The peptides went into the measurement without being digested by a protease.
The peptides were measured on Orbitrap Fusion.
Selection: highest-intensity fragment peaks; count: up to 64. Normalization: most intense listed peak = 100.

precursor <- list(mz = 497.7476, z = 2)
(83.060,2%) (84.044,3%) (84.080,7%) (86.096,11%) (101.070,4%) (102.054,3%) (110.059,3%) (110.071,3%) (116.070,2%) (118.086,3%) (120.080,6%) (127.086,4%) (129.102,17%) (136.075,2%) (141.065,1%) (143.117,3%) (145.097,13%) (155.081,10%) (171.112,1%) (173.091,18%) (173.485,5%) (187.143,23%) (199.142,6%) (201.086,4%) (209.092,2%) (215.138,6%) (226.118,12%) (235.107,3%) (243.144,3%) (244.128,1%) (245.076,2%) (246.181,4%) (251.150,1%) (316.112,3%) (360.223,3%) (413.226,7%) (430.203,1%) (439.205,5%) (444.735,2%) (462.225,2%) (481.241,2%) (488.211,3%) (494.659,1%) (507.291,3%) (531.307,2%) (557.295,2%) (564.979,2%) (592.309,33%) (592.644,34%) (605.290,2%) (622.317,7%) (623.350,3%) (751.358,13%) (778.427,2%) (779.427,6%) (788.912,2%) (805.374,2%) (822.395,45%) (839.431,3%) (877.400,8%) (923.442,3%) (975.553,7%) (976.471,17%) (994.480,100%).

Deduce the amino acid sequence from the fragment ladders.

The precursor at m/z 497.7476, charge 2+, has a neutral mass of 993.481 Da.

From the C-terminus, the y series, with water plus one proton (19.018) as its origin:
y1 118.086: +99.068 = V
y2 246.181: +128.095 = K
y3 360.223: +114.042 = N
y4 507.291: +147.068 = F
y5 622.317: +115.026 = D
y6 751.358: +129.041 = E
y7 822.395: +71.037 = A
y8 923.442: +101.047 = T
From: last y ion; to: whole peptide (MH+); difference: 71.05 = A

b ladder, read from the N-terminal end, beginning with a proton (1.007):
b2 173.091: +172.084 = a gap that may be A + T (this step gives no order)
b3 244.128: +71.037 = A
b(n) 877.400: +633.272 = a gap of unknown composition
From the last b ion up to MH+ less water: 99.08 = V

Spectrum assigned to ATAEDFNKV (calc. 993.477 Da).

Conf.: high, 99%
Fragment annotation:
mz,ion
118.086,y1 +V
246.181,y2 +K
360.223,y3 +N
507.291,y4 +F
622.317,y5 +D
751.358,y6 +E
822.395,y7 +A
923.442,y8 +T
462.225,y8^2+
173.091,b2 +AT
244.128,b3 +A
877.400,b8
439.205,b8^2+
605.290,y5-NH3
805.374,y7-NH3
155.081,b2-H2O
226.118,b3-H2O
430.203,b8-H2O^2+
145.097,a2
994.480,precursor
316.112,int AED
84.044,Imm-E-H2O
84.080,Imm-K-NH3
102.054,Imm-E
120.080,Imm-F